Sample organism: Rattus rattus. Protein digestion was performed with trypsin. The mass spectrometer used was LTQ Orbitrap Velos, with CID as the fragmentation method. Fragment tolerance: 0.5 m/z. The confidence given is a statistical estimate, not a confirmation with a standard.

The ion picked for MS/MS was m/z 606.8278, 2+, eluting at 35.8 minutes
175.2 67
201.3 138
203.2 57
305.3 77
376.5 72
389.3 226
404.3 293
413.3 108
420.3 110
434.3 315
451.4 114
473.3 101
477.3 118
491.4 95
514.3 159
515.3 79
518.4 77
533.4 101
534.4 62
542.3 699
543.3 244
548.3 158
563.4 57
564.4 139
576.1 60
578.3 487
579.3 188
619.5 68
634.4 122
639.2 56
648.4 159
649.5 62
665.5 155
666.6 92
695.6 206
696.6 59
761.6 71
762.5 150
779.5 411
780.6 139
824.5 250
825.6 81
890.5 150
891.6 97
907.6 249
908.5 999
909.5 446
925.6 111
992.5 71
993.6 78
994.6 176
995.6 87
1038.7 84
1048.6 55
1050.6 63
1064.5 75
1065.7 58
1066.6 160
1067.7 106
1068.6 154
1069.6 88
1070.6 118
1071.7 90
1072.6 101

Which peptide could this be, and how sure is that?
[+304.2054]-ENFETLR
Conf.: very strong

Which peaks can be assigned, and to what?
ion	m/z
y1	175.2
y3	389.3
b1	434.3
y4	518.4
b2	548.3
y5-NH3	648.4
y5-NH3 M+1	649.5
y5	665.5
b3	695.6
b3 M+1	696.6
y6-H2O	761.6
y6-NH3	762.5
y6	779.5
y6 M+1	780.6
b4	824.5
b4 M+1	825.6
b5-NH3	908.5
b5-NH3 M+1	909.5
b5	925.6
b6	1038.7

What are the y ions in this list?
y1, y3, y4, y5 and y6.